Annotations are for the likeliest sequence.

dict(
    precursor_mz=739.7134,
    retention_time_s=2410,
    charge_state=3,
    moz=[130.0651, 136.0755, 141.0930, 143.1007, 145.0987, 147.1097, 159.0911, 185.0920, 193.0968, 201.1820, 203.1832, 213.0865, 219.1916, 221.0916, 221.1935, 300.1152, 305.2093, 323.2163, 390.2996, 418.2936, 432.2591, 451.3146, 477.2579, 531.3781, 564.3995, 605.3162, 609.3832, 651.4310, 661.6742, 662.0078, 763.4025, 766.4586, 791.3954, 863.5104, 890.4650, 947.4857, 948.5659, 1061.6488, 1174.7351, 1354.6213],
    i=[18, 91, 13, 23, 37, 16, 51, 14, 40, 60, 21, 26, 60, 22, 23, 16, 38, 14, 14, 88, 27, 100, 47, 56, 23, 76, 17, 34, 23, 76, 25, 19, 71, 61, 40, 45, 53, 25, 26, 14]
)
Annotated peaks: y1+ 451.31, y2+ 564.40, y3+ 651.43, y4+ 766.46, y5+ 863.51, y5++ 432.26, b2+ 477.26, b3+ 605.32, b4+ 791.40, b5+ 890.47, b6+ 947.49, b9+ 1354.62, a4+ 763.40, int(DP-CO) 185.09, int(GY-CO) 193.10, int(DP) 213.09, int(GY) 221.09, int(PDS) 300.12, imm. Y 136.08, imm. W 159.09, intact tag 305.21
Ranked matches: {"[iTRAQ8plex]-GDQWVGYEDPDSLK[iTRAQ8plex]": "near certain, 99%"}
Modifications: an iTRAQ 8-plex tag on the N-terminus and an iTRAQ 8-plex tag on K14 | Precursor mass error: -1.2 ppm | Cleavages seen: 10 of 13 | Observed mass: 2216.118 Da

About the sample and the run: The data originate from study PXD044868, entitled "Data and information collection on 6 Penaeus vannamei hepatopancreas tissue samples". Organism(s): Penaeus vannamei. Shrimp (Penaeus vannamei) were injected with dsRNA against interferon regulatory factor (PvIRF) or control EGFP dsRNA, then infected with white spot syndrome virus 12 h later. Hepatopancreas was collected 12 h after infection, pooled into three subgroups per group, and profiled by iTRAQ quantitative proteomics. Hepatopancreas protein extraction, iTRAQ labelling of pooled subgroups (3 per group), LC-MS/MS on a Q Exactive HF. Experimental condition: material: hepatopancreas; treatment: white spot syndrome virus infection; time: 12 h post infection. The digest was prepared with trypsin. What were the spectra measured on? Q Exactive HF.